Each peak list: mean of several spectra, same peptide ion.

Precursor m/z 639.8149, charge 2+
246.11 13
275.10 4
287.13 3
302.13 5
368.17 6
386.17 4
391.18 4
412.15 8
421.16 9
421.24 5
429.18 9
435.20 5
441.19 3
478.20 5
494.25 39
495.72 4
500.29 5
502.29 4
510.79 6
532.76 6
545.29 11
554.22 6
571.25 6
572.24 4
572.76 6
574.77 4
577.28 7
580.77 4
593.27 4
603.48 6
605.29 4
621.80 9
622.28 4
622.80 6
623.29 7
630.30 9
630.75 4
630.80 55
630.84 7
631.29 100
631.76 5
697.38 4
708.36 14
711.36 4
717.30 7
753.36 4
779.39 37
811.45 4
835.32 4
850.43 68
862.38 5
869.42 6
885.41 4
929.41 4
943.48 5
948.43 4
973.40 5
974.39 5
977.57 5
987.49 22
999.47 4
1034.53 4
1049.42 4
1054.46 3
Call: QYHAAYQELR (confidence 0.99)
Chemical formula: C57H83N17O17
Calculated monoisotopic mass: 1277.6153 Da
Matched intensity: 64%
Stretches of unproven order: Q1-Y2, E8-R10
Assigned peaks: 545.29 (y4); 708.36 (y5); 779.39 (y6); 850.43 (y7); 987.49 (y8); 494.25 (y8^2+); 429.18 (b3); 571.25 (b5); 862.38 (b7); 275.10 (b2-17); 412.15 (b3-17); 554.22 (b5-17); 717.30 (b6-17); 973.40 (b8-18); 974.39 (b8-17); 630.80 (precursor-18^2+); 631.29 (precursor-17^2+); 421.16 (int YQE)

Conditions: The sample under study is from Zea mays. Frag. method: CID.